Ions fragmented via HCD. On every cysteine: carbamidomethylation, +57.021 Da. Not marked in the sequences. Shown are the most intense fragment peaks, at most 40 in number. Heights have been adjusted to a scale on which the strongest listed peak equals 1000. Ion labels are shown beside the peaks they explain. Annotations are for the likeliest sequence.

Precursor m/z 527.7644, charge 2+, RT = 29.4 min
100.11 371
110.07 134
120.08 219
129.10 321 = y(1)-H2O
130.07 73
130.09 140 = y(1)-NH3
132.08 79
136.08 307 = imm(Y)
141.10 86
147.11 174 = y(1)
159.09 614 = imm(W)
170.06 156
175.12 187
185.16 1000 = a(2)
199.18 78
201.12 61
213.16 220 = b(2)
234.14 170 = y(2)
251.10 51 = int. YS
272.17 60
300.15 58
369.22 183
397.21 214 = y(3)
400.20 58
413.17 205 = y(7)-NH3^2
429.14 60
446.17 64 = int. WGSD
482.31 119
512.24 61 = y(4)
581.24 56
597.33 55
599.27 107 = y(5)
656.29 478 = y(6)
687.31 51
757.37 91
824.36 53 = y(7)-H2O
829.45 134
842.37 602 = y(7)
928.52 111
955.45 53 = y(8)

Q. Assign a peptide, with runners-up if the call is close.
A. VLWGSDYSK
ID confidence: 0.99
Not ruled out: none

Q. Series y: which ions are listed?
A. y1, y2, y3, y4, y5, y6, y7 and y8.

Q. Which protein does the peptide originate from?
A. Echinoderm microtubule-associated protein-like 2 (EML2, O95834), residues 319 to 327.

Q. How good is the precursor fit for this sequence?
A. With a calculated m/z of 527.7638, the error comes to +1.1 ppm.